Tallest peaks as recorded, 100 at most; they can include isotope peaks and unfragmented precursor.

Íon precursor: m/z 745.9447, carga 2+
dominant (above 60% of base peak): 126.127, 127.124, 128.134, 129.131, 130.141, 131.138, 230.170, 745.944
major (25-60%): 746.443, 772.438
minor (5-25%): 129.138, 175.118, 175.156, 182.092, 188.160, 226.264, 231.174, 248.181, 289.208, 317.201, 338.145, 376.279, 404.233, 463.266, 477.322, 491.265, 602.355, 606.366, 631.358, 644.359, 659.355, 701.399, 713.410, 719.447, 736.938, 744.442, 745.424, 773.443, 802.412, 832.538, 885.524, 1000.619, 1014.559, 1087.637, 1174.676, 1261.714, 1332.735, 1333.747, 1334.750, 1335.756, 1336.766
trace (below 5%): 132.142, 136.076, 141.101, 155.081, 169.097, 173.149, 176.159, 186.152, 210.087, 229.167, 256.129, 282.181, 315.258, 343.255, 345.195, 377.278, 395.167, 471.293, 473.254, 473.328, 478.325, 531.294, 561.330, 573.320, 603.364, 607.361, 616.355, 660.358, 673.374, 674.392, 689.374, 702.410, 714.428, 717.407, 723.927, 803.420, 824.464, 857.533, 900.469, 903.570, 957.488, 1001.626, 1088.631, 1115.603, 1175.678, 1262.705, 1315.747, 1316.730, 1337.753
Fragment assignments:
  376.28 y1+
  477.32 y2+
  606.37 y3+
  719.45 y4+
  832.54 y5+
  903.57 y6+
  1000.62 y7+
  1174.68 y9+
  317.20 b1+
  404.23 b2+
  491.27 b3+
  659.36 b5+
  772.44 b6+
  885.52 b7+
  1014.56 b8+
  1115.60 b9+
  473.25 b3-H2O+
  289.21 a1+
  463.27 a3+
  631.36 a5+
  744.44 a6+
  857.53 a7+
  736.94 prec-H2O++
  745.94 prec++
  141.10 PA-CO internal
  169.10 PA internal
  256.13 SPA internal
  282.18 PAL internal
  230.17 tag ion
  126.13 tag reporter
  127.12 tag reporter
  128.13 tag reporter
  129.13 tag reporter
  129.14 tag reporter
  130.14 tag reporter
  131.14 tag reporter
  132.14 tag reporter isotope
  231.17 tag ion isotope
  478.33 y2+ isotope
  660.36 b5+ isotope
  746.44 prec++ isotope
  773.44 b6+ isotope
  1001.63 y7+ isotope
  1175.68 y9+ isotope
Top hit: (+229.16)-SSSPALIETK(+229.16), confident, 99%
Molecular formula: C60[13C]8H117N13[15N]2O21 | Monoisotopic mass: 1489.8758 Da | Explained intensity: 77% | Bond coverage: 9 of 9 | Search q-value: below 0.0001 | Observed mass: 1489.875 Da | Residues whose order the peaks leave open: none

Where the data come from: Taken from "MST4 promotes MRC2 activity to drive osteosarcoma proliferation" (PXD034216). Species of origin: Homo sapiens. Sample conditions: strain: SaOS-2; material: osteosarcoma cells; tmt mix: MST4 overexpression and empty vector control, three replicates each. Protease used: trypsin. Instrument and fragmentation method: Orbitrap Fusion, HCD.